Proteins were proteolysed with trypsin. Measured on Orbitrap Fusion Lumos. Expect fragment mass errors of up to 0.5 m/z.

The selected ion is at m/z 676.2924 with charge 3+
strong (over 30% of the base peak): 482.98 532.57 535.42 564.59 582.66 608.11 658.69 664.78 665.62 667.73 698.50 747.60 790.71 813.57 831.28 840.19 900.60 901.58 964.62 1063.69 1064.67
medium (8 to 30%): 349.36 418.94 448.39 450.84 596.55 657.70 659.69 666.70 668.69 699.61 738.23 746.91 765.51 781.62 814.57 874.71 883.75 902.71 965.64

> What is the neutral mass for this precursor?
The calculation (m/z − 1.00728) × 3 returns 2025.855 Da.

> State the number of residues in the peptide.
A total of 17 residues.

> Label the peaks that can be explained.
349.36 y(3)
418.94 b(7)^2
448.39 y(4)
450.84 y(8)^2
482.98 b(8)^2
532.57 y(9)^2
535.42 y(5)
564.59 b(9)^2
596.55 y(10)^2
608.11 b(10)^2
665.62 b(11)^2
698.50 y(6)
699.61 y(6) 13C
746.91 b(12)^2
765.51 b(6)
781.62 b(13)-H2O^2
790.71 b(13)^2
813.57 y(7)
814.57 y(7) 13C
840.19 b(14)^2
874.71 b(15)-H2O^2
883.75 b(15)^2
900.60 y(8)
901.58 y(8) 13C
964.62 b(8)
965.64 b(8) 13C
1063.69 y(9)
1064.67 y(9) 13C

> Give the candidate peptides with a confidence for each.
FHADFM(ox)AQYSDYSVSSR, 99%

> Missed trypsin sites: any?
None present.

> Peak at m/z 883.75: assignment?
The peak at m/z 883.75 comes from b(15)^2, that is, the first 15 residues (FHADFMAQYSDYSVS), charge 2+.